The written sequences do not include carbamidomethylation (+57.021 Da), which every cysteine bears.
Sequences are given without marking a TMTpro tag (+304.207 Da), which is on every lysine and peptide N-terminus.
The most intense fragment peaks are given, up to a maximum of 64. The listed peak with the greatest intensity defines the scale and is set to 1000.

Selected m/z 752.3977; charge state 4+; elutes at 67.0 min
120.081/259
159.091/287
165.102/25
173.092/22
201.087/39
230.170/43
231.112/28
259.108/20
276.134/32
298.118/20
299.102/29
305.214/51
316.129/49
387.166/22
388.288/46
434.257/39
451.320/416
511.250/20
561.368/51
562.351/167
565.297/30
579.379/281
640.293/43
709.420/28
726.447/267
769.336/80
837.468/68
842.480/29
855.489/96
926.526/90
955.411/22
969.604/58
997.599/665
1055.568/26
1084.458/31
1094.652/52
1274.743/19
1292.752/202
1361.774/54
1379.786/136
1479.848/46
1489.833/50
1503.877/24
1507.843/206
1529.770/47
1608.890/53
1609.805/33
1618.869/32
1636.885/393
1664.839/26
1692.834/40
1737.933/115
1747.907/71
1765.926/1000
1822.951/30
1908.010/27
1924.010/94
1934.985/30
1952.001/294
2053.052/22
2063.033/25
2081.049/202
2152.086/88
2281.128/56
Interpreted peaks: {"120.08": "F immonium", "159.09": "W immonium", "173.09": "int EA-CO", "201.09": "int EA", "276.13": "int FQ", "298.12": "int EW-H2O", "305.21": "whole tag", "316.13": "int EW", "387.17": "int WEA", "434.26": "b1", "451.32": "y1", "511.25": "int PPTSQ", "561.37": "y2-H2O", "562.35": "y2-NH3", "565.30": "b2", "579.38": "y2", "640.29": "int PPTSQE", "709.42": "y3-NH3", "726.45": "y3", "855.49": "y4", "926.53": "y5", "969.60": "a3", "997.60": "b3", "1055.57": "y6", "1094.65": "b4", "1274.74": "b6-H2O", "1292.75": "b6", "1361.77": "b7-H2O", "1379.79": "b7", "1479.85": "a8", "1489.83": "b8-H2O", "1507.84": "b8", "1608.89": "a9", "1618.87": "b9-H2O", "1636.89": "b9", "1737.93": "a10", "1747.91": "b10-H2O", "1765.93": "b10", "1924.01": "a11", "1934.99": "b11-NH3", "1952.00": "b11", "2053.05": "a12", "2063.03": "b12-H2O", "2081.05": "b12", "2152.09": "b13", "2281.13": "b14"}
Putative peptide: EMKPPTSQEEWEAEFQK [99%]
Mods: only the fixed ones
Theoretical neutral mass: 3005.5626 Da
Precursor error: -0.3 ppm
Intensity explained: 91%
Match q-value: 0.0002
Source protein: COX15 homolog, cytochrome c oxidase assembly protein (Yeast), isoform CRA_a (Cox15, A6JHD6)

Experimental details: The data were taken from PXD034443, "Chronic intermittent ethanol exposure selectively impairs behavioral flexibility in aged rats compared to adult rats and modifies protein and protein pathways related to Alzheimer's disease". The sample derives from Rattus norvegicus. Experimental condition: material: hippocampus; time: young adult (8 weeks old at start); tmt mix: ethanol gavage and water gavage rats; fraction: 21. Protein cleavage by trypsin. Mass spectrometer used: Q Exactive HF.